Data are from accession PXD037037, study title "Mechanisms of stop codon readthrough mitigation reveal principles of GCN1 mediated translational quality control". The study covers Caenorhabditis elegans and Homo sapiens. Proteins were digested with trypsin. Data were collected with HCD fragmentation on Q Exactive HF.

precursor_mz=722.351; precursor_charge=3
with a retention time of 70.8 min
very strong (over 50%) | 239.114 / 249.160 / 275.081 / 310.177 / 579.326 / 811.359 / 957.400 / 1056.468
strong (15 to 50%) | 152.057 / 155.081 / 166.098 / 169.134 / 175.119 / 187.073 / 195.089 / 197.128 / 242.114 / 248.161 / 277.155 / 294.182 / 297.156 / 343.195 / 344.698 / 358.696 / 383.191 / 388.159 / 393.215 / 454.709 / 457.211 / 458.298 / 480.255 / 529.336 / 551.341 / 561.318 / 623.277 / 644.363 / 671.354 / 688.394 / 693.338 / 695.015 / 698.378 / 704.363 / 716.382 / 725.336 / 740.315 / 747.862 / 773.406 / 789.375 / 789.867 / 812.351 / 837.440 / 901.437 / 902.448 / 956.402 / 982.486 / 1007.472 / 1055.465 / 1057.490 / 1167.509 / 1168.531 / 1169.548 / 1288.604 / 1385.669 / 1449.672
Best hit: HTIQVHPGSSGYTETLM(ox)YK, 90%
Chemical formula: C95H145N25O31S
Calculated mass: 2164.0259 Da
Matched intensity: 37%
Backbone bonds with an ion: 8 of 18
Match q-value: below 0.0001
From protein: Spectrin beta chain (sma-1, G5EFW3)
Order taken from the database: H1-T2, I3-Q4, P7-Y12, T13-E14, T15-L16, Y18-K19
Peak identities: 310.177 = y2, 457.211 = y3, 671.354 = y5, 901.437 = y7, 1449.672 = y13, 725.336 = y13++, 239.114 = b2, 480.255 = b4, 579.326 = b5, 716.382 = b6, 358.696 = b6++, 747.862 = b14++, 393.215 = y3-CH4SO, 837.440 = y7-CH4SO, 1288.604 = y12-CH4SO, 1385.669 = y13-CH4SO, 693.338 = y13-CH4SO++, 561.318 = b5-H2O, 698.378 = b6-H2O, 789.375 = b15-H2O++, 789.867 = b15-NH3++, 688.394 = a6, 242.114 = int(PGS)